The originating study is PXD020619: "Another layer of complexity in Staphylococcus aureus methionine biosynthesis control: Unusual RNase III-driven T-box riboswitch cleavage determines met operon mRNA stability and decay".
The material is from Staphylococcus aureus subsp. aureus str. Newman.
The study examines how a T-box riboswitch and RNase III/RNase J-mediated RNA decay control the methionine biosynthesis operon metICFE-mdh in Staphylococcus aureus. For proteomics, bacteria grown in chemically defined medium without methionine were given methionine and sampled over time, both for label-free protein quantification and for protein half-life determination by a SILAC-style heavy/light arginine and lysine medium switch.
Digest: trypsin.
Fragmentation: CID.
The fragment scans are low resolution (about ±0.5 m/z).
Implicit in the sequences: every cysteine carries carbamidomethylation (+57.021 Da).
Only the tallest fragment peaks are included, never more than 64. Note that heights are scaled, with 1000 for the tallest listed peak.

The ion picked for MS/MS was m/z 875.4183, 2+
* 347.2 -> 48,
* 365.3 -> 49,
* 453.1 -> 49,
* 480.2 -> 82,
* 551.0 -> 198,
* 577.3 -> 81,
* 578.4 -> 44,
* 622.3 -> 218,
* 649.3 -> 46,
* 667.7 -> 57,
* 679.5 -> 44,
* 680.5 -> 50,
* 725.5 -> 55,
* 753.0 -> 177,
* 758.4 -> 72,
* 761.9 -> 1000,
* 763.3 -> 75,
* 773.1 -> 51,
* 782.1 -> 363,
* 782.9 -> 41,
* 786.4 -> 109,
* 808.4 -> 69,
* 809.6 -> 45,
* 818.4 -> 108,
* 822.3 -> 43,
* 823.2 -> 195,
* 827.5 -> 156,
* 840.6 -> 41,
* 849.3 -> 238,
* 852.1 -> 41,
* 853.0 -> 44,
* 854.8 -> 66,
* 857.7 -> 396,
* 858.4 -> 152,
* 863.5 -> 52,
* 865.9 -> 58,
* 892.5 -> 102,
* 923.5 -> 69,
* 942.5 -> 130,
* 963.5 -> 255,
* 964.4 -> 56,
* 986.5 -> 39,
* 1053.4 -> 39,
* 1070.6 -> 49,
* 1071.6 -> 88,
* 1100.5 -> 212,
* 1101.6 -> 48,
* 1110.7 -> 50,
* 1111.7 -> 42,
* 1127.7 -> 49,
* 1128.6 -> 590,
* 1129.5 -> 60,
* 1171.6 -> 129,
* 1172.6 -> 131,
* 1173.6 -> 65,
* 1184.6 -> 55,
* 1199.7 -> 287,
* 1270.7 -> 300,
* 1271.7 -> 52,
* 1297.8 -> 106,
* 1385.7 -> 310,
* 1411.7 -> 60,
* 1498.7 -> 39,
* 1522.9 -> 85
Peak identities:
ion	m/z
y6	680.5
y7	827.5
y8	942.5
y9	1071.6
y10	1128.6
y11	1199.7
y12	1270.7
y13	1385.7
y14	1522.9
y14²⁺	761.9
y15²⁺	818.4
b3	365.3
b4	480.2
b6	622.3
b7	679.5
b8	808.4
b9	923.5
b10	1070.6
b11	1184.6
b12	1297.8
b13	1411.7
b14	1498.7
y10-H2O	1110.7
y14-H2O²⁺	753.0
b3-H2O	347.2
y10 13C	1129.5
y12 13C	1271.7
Sequence: NIHDAAGEDFNINSPK[Label:13C(6)15N(2)]
P(correct): 99%
Close rivals: -
Precursor mass error: +0.6 ppm
Backbone bonds with an ion: 14 of 15
Species: Staphylococcus aureus